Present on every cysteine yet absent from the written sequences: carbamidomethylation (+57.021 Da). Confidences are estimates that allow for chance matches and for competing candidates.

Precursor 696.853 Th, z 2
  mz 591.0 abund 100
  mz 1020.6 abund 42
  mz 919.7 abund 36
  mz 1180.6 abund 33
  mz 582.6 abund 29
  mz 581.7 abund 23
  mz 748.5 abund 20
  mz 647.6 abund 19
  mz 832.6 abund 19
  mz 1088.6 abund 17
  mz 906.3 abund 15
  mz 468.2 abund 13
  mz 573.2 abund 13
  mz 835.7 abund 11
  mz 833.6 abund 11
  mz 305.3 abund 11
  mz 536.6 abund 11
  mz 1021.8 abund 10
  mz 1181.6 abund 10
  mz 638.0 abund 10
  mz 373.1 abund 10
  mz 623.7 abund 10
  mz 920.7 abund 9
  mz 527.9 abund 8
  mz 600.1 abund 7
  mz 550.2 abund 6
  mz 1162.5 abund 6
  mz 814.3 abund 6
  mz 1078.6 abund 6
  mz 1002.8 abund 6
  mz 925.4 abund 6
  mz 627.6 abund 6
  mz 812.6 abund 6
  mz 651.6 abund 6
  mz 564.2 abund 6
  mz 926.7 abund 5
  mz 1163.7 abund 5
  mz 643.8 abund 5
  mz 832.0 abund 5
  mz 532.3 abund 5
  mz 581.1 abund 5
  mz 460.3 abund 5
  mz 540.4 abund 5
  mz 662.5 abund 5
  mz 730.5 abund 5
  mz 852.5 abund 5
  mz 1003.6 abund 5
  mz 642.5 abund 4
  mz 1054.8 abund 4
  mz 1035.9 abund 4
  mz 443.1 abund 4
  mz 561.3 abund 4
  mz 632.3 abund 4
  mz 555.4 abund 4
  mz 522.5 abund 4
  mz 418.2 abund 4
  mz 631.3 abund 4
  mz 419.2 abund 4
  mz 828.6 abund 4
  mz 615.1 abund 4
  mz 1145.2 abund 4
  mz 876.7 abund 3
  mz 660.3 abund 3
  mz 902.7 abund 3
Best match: VICTSHNLYGTK 99%
PTMs: only the fixed ones; Elemental formula: C60H97N17O19S; Backbone bonds with an ion: 8 of 11; Protein: Myelin associated glycoprotein (MAG, A0AAA9TU91); Position in protein: 486-497; Protein's organism: Bos taurus; Measured neutral mass: 1391.691 Da; Order not fixed by the main ion series: H6-N7, G10-K12
Fragment ions: 305.3 is y3, 468.2 is y4, 832.6 is y7, 919.7 is y8, 460.3 is y8++, 1020.6 is y9, 1180.6 is y10, 591.0 is y10++, 647.6 is y11++, 373.1 is b3, 561.3 is b5, 812.6 is b7, 1088.6 is b9, 581.7 is y5 or y10-H2O++, 833.6 is y7 M+1, 920.7 is y8 M+1, 1021.8 is y9 M+1, 1181.6 is y10 M+1

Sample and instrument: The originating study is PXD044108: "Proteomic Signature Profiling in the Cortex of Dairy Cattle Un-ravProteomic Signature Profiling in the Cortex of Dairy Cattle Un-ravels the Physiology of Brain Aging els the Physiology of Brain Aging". The origin of the sample is Bos taurus. Recorded for this sample: material: brain cortex; health: healthy; treatment: adult (7-12 years). Digestion was done with trypsin. The spectra come from LTQ Orbitrap, and fragmentation was by CID. Fragment masses are of low resolution, good to about 0.5 m/z.